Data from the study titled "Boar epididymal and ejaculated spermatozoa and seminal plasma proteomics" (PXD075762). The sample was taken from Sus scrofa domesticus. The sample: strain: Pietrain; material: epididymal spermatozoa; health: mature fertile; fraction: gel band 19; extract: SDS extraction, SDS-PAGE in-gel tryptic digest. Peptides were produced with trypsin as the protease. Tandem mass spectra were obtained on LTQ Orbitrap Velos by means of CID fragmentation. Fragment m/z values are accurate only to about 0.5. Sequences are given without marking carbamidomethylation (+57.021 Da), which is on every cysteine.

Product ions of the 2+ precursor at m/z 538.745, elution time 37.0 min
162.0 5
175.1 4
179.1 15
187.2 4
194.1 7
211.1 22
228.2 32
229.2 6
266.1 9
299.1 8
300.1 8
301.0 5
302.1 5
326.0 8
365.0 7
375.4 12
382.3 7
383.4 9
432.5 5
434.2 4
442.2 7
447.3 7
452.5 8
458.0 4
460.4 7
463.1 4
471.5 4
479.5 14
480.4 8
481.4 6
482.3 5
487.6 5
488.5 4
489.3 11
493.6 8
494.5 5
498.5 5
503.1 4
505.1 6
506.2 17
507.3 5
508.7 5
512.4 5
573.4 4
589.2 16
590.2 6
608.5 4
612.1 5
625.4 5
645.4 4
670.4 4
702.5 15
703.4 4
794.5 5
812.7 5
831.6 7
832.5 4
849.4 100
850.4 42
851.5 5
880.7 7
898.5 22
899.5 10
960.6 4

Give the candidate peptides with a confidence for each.
VQFLHEGSC (high, 99%)

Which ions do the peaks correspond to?
179.1: y1
266.1: y2
589.2: y5
702.5: y6
849.4: y7
489.3: y8++
228.2: b2
375.4: b3
625.4: b5
898.5: b8
434.2: y4-H2O
211.1: b2-NH3
608.5: b5-NH3
794.5: b7-NH3
590.2: y5 iso1
703.4: y6 iso1
850.4: y7 iso1
899.5: b8 iso1